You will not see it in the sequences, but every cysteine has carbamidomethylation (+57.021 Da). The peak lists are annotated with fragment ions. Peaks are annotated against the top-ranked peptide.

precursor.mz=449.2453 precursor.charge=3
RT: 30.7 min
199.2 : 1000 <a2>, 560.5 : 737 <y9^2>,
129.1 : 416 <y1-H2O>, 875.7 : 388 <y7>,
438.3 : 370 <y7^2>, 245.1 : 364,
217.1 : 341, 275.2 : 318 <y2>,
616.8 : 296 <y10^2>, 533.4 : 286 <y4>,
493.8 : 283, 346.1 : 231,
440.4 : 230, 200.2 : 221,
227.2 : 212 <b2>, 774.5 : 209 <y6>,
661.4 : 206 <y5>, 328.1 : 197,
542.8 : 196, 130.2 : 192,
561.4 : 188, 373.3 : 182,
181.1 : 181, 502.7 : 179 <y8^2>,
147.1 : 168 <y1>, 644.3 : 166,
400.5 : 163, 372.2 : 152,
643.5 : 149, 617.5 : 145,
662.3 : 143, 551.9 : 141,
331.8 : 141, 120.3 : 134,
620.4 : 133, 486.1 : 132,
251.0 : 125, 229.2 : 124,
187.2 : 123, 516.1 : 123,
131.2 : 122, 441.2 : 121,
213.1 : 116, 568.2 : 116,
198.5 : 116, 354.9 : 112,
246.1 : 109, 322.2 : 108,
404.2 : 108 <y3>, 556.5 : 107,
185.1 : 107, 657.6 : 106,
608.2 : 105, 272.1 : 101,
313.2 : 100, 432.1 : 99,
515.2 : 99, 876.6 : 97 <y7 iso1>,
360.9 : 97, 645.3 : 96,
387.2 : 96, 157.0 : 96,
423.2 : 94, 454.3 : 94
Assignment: LLDETLQEEKK [secure, 99%]
Monoisotopic mass: 1344.7137 Da; Matched intensity: 41%; Bonds covered: 10 of 10; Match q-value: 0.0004

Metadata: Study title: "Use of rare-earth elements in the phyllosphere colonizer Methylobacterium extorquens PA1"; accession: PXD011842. The sample was obtained from Methylorubrum extorquens PA1. The sample: strain: PA1; material: bacterial cells; setting: in planta (Arabidopsis thaliana phyllosphere). Digestion: trypsin. Instrument = Orbitrap Fusion; fragmentation = HCD. Low-resolution MS/MS; allow 0.5 m/z on fragment masses.